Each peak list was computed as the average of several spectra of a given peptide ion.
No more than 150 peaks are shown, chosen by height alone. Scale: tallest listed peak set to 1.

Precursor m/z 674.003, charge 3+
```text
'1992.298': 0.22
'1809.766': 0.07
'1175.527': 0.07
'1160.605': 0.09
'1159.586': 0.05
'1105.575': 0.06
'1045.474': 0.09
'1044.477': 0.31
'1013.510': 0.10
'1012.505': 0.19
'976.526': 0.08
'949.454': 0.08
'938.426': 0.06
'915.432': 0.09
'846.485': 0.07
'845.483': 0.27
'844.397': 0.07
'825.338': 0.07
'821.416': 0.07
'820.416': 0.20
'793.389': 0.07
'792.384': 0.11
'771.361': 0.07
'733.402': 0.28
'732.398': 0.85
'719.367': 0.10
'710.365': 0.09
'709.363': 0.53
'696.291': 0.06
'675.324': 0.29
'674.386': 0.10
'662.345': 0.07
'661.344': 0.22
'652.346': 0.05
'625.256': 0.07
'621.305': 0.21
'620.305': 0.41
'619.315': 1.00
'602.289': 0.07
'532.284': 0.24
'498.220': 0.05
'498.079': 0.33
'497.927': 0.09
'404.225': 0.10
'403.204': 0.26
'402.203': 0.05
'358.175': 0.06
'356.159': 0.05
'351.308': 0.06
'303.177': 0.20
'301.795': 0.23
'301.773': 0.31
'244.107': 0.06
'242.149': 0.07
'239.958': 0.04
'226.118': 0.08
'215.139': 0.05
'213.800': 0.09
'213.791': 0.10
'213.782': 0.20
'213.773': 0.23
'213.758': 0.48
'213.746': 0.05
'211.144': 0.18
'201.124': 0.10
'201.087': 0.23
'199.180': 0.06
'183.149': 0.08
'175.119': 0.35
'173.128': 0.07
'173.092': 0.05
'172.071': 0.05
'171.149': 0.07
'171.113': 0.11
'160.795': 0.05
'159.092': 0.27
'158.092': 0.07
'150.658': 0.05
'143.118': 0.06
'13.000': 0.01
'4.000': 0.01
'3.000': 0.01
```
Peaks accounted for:
175.119  y1
303.177  y2
404.225  y3
532.284  y4
619.315  y5
732.398  y6
845.483  y7
976.526  y8
1105.575  y9
171.113  b2
242.149  b3
844.397  b10
915.432  b11
1044.477  b12
1175.527  b13
158.092  y1-NH3
602.289  y5-NH3
1159.586  y10-NH3
143.118  a2
358.175  internal-QTQ
733.402  y6 iso1
846.485  y7 iso1
1045.474  b12 iso1
Best hit: LGAGSAGC[Carbamidomethyl]GIAEMIISQTQR (firm, 99%)
Elemental formula: C82H142N26O29S2
Calculated monoisotopic mass: 2018.9877 Da
Share of listed intensity explained: 38%
Bonds covered: 12 of 19
From protein: NAD-dependent malic enzyme (maeA, P26616)
Position in protein: 301-320
Stretches of unproven order: L1-G2, G4-I10

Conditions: Sample from Escherichia coli. Precursor fragmentation: HCD.